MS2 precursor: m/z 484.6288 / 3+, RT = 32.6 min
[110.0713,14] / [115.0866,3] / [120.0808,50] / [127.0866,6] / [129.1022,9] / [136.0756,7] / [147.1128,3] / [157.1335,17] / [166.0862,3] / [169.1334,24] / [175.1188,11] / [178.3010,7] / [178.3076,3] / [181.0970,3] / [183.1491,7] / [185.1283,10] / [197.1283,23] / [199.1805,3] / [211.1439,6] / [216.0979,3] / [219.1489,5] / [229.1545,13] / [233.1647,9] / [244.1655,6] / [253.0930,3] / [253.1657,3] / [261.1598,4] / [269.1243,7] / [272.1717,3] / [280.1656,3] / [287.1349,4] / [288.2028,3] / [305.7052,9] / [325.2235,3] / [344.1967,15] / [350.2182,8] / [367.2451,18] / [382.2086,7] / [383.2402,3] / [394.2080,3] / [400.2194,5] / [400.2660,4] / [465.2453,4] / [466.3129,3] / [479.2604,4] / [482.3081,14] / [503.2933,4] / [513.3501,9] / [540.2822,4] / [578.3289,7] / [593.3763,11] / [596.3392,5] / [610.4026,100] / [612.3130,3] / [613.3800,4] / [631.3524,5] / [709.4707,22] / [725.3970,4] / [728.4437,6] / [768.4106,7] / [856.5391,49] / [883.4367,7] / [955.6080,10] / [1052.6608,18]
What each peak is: 147.11 -> y1 +K, 244.17 -> y2 +P, 400.27 -> y3 +R, 513.35 -> y4 +L, 610.40 -> y5 +P, 305.71 -> y5²⁺, 709.47 -> y6 +V, 856.54 -> y7 +F, 955.61 -> y8 +V, 1052.66 -> y9 +P, 185.13 -> b2 +LA, 400.22 -> b5 +GGT, 596.34 -> b7 +PV, 129.10 -> y1-H2O, 383.24 -> y3-NH3, 593.38 -> y5-NH3, 382.21 -> b5-H2O, 479.26 -> b6-H2O, 578.33 -> b7-H2O, 725.40 -> b8-H2O, 157.13 -> a2, 169.13 -> internal PV-CO, 183.15 -> internal PL-CO, 197.13 -> internal PV, 211.14 -> internal PL, 216.10 -> internal GGT, 287.13 -> internal AGGT, 344.20 -> internal PVF, 367.25 -> internal PLR, 466.31 -> internal VPLR, 120.08 -> F immonium
Leading candidate: LAGGTPVFVPLRPK
P(correct): 0.99
Competing matches: none close
Mods: none
Calculated mass: 1450.8660 Da
Mass error: -1.0 ppm
Explained intensity: 72%
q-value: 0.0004
Order not fixed by the main ion series: L1-A2, G3-T5

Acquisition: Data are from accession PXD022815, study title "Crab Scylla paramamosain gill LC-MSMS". Species: Scylla paramamosain. Proteolytic enzyme: trypsin. Instrument and fragmentation method: Orbitrap Fusion Lumos, HCD.